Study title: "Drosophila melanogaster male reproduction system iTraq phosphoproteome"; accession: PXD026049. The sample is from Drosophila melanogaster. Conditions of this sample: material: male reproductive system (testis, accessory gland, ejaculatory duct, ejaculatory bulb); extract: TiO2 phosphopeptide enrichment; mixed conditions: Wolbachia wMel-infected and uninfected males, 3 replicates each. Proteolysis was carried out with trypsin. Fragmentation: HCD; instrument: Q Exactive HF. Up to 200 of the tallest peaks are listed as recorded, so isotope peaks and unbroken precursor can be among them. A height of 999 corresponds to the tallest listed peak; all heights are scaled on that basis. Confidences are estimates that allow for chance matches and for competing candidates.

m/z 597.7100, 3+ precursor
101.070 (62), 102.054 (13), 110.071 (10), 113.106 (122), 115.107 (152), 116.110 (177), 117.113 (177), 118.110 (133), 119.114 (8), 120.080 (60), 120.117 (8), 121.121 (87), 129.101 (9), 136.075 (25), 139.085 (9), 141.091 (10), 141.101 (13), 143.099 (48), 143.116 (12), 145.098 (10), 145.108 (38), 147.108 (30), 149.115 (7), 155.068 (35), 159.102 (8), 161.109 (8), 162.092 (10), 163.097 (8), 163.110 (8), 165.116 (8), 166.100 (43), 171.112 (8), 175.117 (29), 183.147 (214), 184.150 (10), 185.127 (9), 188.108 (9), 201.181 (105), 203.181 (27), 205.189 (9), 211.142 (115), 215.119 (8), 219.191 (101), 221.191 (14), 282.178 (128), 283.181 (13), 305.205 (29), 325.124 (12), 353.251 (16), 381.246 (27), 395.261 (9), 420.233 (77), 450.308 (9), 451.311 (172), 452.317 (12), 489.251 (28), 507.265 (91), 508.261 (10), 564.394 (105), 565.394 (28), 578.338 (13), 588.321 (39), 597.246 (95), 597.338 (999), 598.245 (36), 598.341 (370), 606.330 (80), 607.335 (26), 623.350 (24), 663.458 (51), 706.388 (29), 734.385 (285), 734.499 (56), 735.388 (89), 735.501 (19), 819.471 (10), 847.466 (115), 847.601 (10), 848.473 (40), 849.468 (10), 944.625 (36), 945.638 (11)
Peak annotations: 101.070 immonium Q | 113.106 reporter ion | 115.107 reporter ion | 116.110 reporter ion | 117.113 reporter ion | 118.110 reporter ion | 119.114 reporter ion | 120.117 reporter ion | 121.121 reporter ion | 143.116 internal AV-CO | 171.112 internal AV | 183.147 internal IP-CO | 184.150 internal IP-CO M+1 | 185.127 internal IA | 211.142 internal IP | 282.178 internal PIA | 283.181 internal PIA M+1 | 305.205 intact tag | 381.246 internal PIAV | 395.261 internal IPIA | 420.233 b1 | 451.311 y1 | 452.317 y1 M+1 | 489.251 b2-H2O | 507.265 b2 | 564.394 y2 | 565.394 y2 M+1 | 578.338 a3 | 588.321 b3-H2O | 606.330 b3 | 607.335 b3 M+1 | 663.458 y3 | 706.388 a4 | 734.385 b4 | 734.499 y4 | 735.388 b4 M+1 | 735.501 y4 M+1 | 819.471 a5 | 847.466 b5 | 848.473 b5 M+1 | 944.625 y6
First choice: [+304.2054]-DSVQIPIAVLK[+304.2054]
Match confidence: confident, 99%
Mods: an iTRAQ 8-plex tag on the N-terminus and an iTRAQ 8-plex tag on K11
Formula: C68[13C]14H143N19[15N]2O22
Calculated monoisotopic mass: 1790.1127 Da
Precursor mass error: -2.5 ppm
Bond coverage: 9 of 10
Protein: Nucleoplasmin-like protein (Nlp, Q27415)
Neutral mass: 1790.108 Da
Residues the ladder does not order: P6-I7